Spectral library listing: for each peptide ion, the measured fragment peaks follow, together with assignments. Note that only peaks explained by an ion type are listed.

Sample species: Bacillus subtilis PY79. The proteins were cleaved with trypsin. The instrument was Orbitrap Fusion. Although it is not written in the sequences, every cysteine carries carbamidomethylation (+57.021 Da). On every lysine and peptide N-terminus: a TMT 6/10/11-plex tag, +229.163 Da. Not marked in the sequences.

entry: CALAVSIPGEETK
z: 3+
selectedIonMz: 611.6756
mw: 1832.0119
productMz: [230.171, 376.277, 461.239, 477.325, 574.324, 606.368, 645.361, 744.431, 792.433, 813.452, 831.463, 889.486]
rel: [869, 999, 191, 214, 343, 154, 530, 314, 318, 498, 302, 618]
ann: ["tag ion", "y1", "b2", "y2", "b3", "y3", "b4", "b5", "y5", "b6-H2O", "b6", "y6"]
Confidence in the match: confident